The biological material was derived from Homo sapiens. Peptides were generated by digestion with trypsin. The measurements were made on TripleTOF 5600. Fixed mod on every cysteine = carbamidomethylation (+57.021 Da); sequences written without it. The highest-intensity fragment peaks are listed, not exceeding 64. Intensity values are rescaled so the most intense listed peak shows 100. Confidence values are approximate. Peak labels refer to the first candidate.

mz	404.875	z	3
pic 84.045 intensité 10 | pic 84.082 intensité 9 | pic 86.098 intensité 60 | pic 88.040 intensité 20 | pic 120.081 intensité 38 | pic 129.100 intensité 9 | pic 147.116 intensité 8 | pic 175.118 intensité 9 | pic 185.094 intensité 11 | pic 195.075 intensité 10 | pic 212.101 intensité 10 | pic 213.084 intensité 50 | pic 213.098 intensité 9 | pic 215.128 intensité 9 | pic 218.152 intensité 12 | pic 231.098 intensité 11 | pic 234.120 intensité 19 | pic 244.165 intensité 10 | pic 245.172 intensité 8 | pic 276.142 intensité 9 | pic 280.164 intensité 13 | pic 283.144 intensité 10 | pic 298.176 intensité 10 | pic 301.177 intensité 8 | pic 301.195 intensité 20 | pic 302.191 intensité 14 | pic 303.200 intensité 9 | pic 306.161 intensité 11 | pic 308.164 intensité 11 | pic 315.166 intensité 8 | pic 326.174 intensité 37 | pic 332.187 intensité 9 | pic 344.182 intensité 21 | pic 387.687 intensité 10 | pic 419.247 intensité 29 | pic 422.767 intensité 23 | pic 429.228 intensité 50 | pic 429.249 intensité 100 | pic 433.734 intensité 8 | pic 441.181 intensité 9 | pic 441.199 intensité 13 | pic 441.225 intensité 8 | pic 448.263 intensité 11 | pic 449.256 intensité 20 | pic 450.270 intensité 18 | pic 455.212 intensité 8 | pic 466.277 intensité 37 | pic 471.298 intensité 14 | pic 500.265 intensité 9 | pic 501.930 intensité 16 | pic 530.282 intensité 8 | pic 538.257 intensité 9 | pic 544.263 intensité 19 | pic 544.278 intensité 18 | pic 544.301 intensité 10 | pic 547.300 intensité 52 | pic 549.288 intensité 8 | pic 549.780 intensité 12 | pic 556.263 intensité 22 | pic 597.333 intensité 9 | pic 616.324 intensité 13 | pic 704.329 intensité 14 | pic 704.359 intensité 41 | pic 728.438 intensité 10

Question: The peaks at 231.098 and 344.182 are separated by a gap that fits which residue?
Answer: A residue mass of 113.084, that of leucine or isoleucine (L/I), matches the observed gap of 113.084.

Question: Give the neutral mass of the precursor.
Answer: The value is 1211.603 Da, the product of (m/z − 1.00728) and 3.

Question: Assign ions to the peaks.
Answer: 429.249: y4; 86.098: immonium L/I; 213.084: b2-H2O; 326.174: b3-H2O; 556.263: b5; 344.182: b3; 88.040: immonium D; 544.278: y5; 441.199: PDID internal; 218.152: y2; 231.098: b2; 283.144: PNA internal; 84.045: immonium E-H2O; 215.128: y4++; 84.082: immonium K-NH3; 332.187: y3; 538.257: b5-H2O; 147.116: y1; 315.166: y3-NH3

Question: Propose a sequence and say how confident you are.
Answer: ETIPDIDPNAK, probability 99%

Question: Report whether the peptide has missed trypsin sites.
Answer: No missed sites.

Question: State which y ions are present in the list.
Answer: y1, y2, y3, y4 and y5.

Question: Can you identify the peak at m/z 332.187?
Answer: The peak at m/z 332.187 belongs to y3, i.e. the last 3 residues (NAK), charge 1+.